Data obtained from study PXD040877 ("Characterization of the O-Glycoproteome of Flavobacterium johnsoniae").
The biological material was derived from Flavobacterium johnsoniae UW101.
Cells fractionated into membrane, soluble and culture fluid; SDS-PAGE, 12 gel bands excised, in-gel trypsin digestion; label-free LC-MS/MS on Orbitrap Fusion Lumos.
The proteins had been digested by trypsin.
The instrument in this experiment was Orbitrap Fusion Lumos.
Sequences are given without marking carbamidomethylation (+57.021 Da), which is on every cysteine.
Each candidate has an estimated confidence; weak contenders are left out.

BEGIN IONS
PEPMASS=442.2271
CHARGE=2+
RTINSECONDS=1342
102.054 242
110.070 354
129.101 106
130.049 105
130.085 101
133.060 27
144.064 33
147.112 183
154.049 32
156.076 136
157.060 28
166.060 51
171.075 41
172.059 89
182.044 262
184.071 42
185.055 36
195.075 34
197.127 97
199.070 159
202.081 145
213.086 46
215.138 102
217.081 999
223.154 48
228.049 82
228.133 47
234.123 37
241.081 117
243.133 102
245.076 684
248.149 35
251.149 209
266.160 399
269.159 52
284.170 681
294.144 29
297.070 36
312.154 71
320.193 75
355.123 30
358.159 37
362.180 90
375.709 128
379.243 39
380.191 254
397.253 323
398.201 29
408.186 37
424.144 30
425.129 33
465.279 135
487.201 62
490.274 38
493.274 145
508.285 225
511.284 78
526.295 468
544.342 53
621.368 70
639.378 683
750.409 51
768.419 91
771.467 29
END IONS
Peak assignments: 147.112: y1 +K | 397.253: y3 +HL | 526.295: y4 +E | 639.378: y5 +L | 320.193: y5^2+ | 768.419: y6 +E | 245.076: b2 +DE | 358.159: b3 +L | 487.201: b4 +E | 129.101: y1-H2O | 130.085: y1-NH3 | 379.243: y3-H2O | 508.285: y4-H2O | 621.368: y5-H2O | 750.409: y6-H2O | 375.709: y6-H2O^2+ | 217.081: a2 | 215.138: internal EL-CO | 223.154: internal HL-CO | 243.133: internal EL | 251.149: internal HL | 362.180: internal LEH-H2O | 380.191: internal LEH | 493.274: internal LEHL | 102.054: immonium E | 110.070: immonium H
Proposed peptides:
#1 DELEHLK	50%
#2 DELELHK	45%
Neutral mass: 882.440 Da